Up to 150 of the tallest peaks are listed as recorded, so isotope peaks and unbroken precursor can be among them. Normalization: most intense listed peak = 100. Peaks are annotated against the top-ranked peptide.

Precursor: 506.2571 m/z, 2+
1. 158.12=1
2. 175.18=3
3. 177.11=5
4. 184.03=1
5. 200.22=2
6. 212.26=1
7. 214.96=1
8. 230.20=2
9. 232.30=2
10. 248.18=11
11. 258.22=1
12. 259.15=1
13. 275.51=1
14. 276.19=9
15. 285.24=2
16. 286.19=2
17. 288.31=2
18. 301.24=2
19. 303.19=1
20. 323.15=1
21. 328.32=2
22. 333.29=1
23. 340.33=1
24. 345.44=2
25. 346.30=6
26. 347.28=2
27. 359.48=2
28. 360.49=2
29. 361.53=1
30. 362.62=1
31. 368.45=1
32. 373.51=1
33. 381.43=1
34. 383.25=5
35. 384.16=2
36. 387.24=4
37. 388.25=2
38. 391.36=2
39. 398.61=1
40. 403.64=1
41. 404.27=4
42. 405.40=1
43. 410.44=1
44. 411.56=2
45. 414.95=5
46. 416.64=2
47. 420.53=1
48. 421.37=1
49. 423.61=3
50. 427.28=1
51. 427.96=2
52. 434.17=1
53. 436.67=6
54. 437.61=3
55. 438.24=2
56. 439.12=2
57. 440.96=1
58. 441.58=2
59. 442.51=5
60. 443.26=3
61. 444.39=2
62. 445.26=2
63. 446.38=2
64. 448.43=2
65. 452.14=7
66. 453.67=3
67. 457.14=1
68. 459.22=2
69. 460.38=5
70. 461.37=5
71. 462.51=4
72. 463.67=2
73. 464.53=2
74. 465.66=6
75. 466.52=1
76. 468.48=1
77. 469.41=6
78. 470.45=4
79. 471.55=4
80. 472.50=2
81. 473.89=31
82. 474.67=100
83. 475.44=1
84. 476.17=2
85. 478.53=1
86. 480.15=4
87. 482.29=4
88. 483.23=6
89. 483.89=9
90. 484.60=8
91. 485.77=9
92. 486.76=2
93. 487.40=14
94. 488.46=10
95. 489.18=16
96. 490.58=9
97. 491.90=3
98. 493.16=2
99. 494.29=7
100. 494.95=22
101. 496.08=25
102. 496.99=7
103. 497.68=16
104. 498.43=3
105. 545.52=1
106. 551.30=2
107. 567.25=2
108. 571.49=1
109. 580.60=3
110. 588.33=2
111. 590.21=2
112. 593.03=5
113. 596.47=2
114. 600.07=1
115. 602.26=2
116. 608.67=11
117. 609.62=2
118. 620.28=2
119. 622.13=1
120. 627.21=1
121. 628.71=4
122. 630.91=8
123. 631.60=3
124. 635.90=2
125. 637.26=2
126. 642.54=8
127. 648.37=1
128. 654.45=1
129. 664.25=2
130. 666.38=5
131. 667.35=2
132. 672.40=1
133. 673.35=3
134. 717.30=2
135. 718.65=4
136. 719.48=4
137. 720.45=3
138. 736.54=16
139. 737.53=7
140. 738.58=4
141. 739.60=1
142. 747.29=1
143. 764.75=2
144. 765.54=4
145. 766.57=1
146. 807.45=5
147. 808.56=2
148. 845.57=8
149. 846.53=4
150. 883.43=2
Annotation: 497.68: parent-H2O^2+; 736.54: y(6); 608.67: y(5); 248.18: a(2); 276.19: b(2); 346.30: y(3); 666.38: b(5); 461.37: y(4); 177.11: a(1); 404.27: b(3); 387.24: b(3)-NH3; 609.62: y(5) iso1; 667.35: b(5) iso1; 405.40: b(3) iso1
Ranking: {"[+57.0215]-M[+15.9949]AQFDAKK": "90%"}
PTMs: carbamidomethylation on the N-terminus and oxidation on M1; Elemental formula: C43H70N12O14S; Theoretical neutral mass: 1010.4855 Da; Precursor error: +14.0 ppm; Backbone bonds with an ion: 4 of 7; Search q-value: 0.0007; Protein's organism: Mus musculus

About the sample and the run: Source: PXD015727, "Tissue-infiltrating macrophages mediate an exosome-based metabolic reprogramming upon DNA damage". Organism of origin: Mus musculus. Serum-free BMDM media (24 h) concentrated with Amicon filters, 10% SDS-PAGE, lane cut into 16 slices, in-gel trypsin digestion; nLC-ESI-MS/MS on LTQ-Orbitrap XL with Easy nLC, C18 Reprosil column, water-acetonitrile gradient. The sample: run type: fraction series; material: bone marrow-derived macrophage conditioned medium; medium: serum-free medium; time: 24 hours culture; extract: SDS-PAGE gel slices, in-gel trypsin digest. Digested with trypsin. Fragment m/z values are accurate only to about 0.5.